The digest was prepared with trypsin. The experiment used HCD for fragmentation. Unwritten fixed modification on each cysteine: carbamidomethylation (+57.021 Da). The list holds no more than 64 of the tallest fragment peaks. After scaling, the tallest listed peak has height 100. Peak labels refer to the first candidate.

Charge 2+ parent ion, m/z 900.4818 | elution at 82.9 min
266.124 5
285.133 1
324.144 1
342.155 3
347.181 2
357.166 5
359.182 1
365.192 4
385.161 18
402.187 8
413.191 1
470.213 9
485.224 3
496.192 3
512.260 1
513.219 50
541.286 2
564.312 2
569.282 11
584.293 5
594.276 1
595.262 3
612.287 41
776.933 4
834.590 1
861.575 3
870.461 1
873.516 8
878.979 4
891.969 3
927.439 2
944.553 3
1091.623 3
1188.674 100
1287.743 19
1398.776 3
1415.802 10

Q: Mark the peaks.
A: y4+ 564.312, y7+ +PIV 873.516, y8+ +A 944.553, y9+ +F 1091.623, y10+ +P 1188.674, y11+ +V 1287.743, y12+ +Q 1415.802, y13++ +H 776.933, b3+ +(carb)-GFH 385.161, b4+ +Q 513.219, b5+ +V 612.287, b8+ +PFA 927.439, y12-NH3+ 1398.776, b4-NH3+ 496.192, b5-H2O+ 594.276, b5-NH3+ 595.262, a3+ 357.166, a4+ 485.224, a5+ 584.293, p-NH3++ 891.969, internal HQ 266.124, internal FH 285.133, internal HQV 365.192, internal FHQ 413.191, internal FHQV 512.260

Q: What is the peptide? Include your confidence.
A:
1) (carb)-GFHQVPFAPIVFIER [99%]

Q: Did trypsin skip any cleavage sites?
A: Missed cleavages: none.